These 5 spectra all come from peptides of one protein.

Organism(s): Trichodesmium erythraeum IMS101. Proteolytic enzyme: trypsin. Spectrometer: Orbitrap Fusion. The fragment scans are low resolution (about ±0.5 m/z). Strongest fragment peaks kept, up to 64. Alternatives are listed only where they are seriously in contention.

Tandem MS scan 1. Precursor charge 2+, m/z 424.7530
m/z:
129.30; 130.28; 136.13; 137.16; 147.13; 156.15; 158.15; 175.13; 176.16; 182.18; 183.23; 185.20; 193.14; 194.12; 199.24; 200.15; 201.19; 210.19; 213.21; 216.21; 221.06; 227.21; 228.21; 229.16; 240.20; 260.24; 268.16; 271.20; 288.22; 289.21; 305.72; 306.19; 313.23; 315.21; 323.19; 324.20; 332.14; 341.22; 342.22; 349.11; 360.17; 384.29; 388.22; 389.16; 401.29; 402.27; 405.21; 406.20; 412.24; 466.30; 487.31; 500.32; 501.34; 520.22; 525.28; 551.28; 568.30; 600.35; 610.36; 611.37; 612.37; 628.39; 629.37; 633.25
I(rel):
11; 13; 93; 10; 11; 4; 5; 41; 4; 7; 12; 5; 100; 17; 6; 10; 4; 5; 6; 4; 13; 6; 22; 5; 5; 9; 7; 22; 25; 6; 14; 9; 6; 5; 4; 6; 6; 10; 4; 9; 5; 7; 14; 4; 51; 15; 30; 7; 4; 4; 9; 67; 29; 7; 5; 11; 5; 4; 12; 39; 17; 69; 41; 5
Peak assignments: {"y1": 175.13, "y2": 288.22, "y3": 401.29, "y4": 500.32, "y5": 628.39, "b2": 221.06, "b3": 349.11, "y1-NH3": 158.15, "y2-NH3": 271.20, "y3-NH3": 384.29, "y5-NH3": 611.37, "b3-NH3": 332.14, "a2": 193.14, "immonium Y": 136.13, "y3 iso1": 402.27, "y4 iso1": 501.34, "y5-NH3 iso1": 612.37}
Sequence: GYQVILR - 0.99

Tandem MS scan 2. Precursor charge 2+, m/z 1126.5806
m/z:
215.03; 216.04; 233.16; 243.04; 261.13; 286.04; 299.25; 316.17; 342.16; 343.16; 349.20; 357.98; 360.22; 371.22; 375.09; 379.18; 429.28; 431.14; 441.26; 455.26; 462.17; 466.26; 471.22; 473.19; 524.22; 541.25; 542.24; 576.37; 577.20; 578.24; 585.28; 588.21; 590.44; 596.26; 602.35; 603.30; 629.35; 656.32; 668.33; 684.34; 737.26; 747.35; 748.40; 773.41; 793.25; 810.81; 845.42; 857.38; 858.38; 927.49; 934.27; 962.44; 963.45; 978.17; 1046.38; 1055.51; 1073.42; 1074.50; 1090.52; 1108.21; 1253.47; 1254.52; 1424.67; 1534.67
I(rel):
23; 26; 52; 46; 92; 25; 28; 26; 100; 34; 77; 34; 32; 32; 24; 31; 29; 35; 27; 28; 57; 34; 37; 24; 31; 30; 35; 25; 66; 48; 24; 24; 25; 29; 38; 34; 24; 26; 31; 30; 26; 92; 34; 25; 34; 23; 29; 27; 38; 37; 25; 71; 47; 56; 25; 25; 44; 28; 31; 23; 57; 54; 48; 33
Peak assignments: {"y3": 349.20, "y4": 462.17, "y5": 577.20, "y7": 747.35, "y9": 962.44, "y10": 1090.52, "y11": 1253.47, "b2": 261.13, "b3": 360.22, "b5": 602.35, "y8-H2O": 857.38, "b2-H2O": 243.04, "b3-H2O": 342.16, "b5-NH3": 585.28, "b6-NH3": 684.34, "a2": 233.16, "y7 iso1": 748.40, "y9 iso1": 963.45, "y11 iso1": 1254.52}
Sequence: FLVNQVQAVYQSQGIDISDK - 0.99

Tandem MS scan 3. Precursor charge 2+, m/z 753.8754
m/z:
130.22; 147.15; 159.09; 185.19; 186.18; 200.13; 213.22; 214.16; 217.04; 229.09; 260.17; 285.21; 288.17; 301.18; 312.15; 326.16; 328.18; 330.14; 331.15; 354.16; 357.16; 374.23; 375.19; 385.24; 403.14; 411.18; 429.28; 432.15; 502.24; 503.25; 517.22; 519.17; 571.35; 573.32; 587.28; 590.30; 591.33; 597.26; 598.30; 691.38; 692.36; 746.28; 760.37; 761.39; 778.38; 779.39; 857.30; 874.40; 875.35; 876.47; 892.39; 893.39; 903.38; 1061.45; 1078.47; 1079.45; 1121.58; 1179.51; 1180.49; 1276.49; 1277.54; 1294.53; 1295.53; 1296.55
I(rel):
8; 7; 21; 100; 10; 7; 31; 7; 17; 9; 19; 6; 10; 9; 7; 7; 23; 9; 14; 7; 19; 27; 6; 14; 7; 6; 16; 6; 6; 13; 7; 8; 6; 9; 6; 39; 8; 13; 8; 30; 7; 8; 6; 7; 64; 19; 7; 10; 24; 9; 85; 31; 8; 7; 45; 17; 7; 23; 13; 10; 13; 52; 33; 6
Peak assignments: {"y1": 147.15, "y2": 260.17, "y3": 374.23, "y4": 503.25, "y5": 590.30, "y6": 691.38, "y7": 778.38, "y8": 892.39, "y9": 1078.47, "y10": 1179.51, "y11": 1294.53, "b2": 213.22, "b3": 328.18, "b4": 429.28, "y3-NH3": 357.16, "y5-NH3": 573.32, "y7-H2O": 760.37, "y7-NH3": 761.39, "y8-H2O": 874.40, "y8-NH3": 875.35, "y9-NH3": 1061.45, "y11-H2O": 1276.49, "y11-NH3": 1277.54, "b4-H2O": 411.18, "b5-H2O": 597.26, "a2": 185.19, "a5": 587.28, "immonium W": 159.09, "y3 iso1": 375.19, "y5 iso1": 591.33, "y6 iso1": 692.36, "y7 iso1": 779.39, "y8-NH3 iso1": 876.47, "y8 iso1": 893.39, "y9 iso1": 1079.45, "y10 iso1": 1180.49, "y11 iso1": 1295.53}
Sequence: VIDTWNSTSENLK - 0.99

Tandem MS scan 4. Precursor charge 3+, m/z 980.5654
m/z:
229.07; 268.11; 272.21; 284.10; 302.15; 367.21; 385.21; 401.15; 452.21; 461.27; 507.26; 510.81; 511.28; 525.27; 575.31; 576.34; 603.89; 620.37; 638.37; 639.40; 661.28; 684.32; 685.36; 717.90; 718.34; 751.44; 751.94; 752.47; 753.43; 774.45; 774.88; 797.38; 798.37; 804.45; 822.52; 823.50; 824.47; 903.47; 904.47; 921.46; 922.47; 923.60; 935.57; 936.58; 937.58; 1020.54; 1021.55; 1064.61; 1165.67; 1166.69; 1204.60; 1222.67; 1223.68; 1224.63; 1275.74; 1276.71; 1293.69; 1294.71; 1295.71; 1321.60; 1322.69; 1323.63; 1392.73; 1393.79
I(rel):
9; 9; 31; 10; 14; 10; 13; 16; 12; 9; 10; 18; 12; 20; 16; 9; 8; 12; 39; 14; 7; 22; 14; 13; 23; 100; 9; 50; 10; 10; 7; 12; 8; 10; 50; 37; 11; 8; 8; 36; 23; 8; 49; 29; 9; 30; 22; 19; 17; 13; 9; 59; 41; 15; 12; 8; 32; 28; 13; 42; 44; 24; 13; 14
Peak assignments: {"y2": 272.21, "y3": 385.21, "y7": 751.44, "y8": 822.52, "y9": 935.57, "y10": 1064.61, "y11": 1165.67, "y12": 1222.67, "y13": 1293.69, "y14": 1392.73, "b5": 525.27, "b6": 638.37, "b9": 921.46, "b10": 1020.54, "b12^2+": 603.89, "b13": 1321.60, "b13^2+": 661.28, "b14^2+": 717.90, "b15^2+": 774.45, "y3-H2O": 367.21, "y12-H2O": 1204.60, "y13-H2O": 1275.74, "b5-H2O": 507.26, "b6-H2O": 620.37, "b9-H2O": 903.47, "b8-H2O or y8-H2O": 804.45, "b6 iso1": 639.40, "b9 iso1": 922.47, "y9 iso1": 936.58, "b10 iso1": 1021.55, "y11 iso1": 1166.69, "y12 iso1": 1223.68, "y13 iso1": 1294.71, "b13 iso1": 1322.69, "y14 iso1": 1393.79}
Sequence: IPVNTLPSVVEGDLLVAGTEIAPGIVIPR - 0.99

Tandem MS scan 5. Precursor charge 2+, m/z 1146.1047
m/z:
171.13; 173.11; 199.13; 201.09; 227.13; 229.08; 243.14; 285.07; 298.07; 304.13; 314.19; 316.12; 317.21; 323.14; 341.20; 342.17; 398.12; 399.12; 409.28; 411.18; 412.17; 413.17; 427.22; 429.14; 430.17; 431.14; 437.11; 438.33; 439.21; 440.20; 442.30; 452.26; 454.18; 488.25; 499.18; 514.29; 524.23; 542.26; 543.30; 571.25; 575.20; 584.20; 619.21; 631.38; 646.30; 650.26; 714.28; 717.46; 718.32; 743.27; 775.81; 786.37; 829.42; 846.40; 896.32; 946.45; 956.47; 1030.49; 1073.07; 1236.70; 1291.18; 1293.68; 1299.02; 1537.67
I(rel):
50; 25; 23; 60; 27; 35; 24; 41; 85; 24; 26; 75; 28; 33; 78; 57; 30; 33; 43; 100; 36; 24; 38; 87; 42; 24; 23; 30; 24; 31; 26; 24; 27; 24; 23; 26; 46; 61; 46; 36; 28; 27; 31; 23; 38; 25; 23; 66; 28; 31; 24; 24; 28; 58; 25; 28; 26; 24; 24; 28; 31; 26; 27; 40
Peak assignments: {"y4": 488.25, "y6": 646.30, "y7": 717.46, "y8": 846.40, "y11": 1236.70, "y12": 1293.68, "y14": 1537.67, "b2": 229.08, "b3": 316.12, "b4": 429.14, "b5": 542.26, "y3-H2O": 341.20, "y8-NH3": 829.42, "b3-H2O": 298.07, "b4-H2O": 411.18, "b5-H2O": 524.23, "a2": 201.09, "a5": 514.29, "b4-H2O iso1": 412.17, "y7 iso1": 718.32}
Sequence: DISLLLVEDGQYVEAGTEIVK - 0.99

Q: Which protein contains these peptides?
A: DNA-directed RNA polymerase subunit beta' (rpoC2, Q110H3).

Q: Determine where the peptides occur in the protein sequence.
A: VIDTWNSTSENLK (94-106), DISLLLVEDGQYVEAGTEIVK (684-704), IPVNTLPSVVEGDLLVAGTEIAPGIVIPR (944-972), GYQVILR (990-996), FLVNQVQAVYQSQGIDISDK (1148-1167).

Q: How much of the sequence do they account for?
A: 90 of 1415 residues; coverage 6%.